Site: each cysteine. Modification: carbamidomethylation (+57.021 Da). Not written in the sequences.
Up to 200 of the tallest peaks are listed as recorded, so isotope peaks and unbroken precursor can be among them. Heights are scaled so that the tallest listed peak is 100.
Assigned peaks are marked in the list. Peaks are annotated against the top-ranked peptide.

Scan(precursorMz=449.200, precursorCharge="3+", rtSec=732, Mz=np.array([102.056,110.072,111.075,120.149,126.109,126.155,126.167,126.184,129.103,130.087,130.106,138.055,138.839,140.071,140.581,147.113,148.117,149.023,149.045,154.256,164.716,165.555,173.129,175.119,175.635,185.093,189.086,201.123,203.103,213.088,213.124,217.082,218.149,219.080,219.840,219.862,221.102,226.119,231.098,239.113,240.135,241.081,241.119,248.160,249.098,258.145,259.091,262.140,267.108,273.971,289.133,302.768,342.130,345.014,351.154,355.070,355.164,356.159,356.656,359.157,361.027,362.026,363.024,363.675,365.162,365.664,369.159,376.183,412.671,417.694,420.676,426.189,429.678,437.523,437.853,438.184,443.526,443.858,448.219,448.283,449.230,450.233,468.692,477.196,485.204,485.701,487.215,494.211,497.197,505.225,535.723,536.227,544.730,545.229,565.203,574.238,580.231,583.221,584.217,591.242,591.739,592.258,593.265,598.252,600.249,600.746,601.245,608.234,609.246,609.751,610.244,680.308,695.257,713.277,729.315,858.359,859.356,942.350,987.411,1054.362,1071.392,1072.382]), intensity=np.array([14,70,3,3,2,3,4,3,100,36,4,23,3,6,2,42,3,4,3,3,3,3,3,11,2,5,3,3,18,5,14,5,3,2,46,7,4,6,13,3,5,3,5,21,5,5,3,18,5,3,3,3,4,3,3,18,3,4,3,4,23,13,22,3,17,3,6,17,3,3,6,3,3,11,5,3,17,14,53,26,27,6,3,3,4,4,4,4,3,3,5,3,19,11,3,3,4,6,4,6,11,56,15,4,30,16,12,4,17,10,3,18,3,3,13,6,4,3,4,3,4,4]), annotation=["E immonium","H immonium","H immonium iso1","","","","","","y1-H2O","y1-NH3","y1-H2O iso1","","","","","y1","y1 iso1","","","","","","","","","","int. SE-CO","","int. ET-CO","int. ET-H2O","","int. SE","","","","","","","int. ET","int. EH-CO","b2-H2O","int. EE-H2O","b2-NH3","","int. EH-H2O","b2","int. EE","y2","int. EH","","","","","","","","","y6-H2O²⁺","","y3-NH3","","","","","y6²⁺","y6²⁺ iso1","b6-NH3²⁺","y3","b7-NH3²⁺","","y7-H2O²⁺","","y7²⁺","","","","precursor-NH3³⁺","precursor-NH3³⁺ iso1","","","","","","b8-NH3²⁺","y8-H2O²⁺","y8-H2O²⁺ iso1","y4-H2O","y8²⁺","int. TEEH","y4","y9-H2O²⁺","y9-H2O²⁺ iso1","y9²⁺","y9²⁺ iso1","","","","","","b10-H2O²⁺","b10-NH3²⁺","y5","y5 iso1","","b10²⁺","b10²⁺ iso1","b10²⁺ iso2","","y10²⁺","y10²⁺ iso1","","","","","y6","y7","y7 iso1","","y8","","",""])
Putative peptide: KETEEHSENDK
Confidence: near certain, 99%
Runners-up: none close
Monoisotopic mass: 1344.5794 Da | Explained intensity: 59% | Cleavages seen: 10 of 10 | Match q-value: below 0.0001 | Organism: Drosophila melanogaster | Measured neutral mass: 1344.578 Da

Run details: The sample under study is from Drosophila melanogaster. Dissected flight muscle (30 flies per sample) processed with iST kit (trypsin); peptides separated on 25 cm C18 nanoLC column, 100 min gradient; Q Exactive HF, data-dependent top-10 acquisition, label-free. Experimental condition: material: flight muscle. Digestion of the proteins employed trypsin. Tandem mass spectra were obtained on Q Exactive HF by means of HCD fragmentation.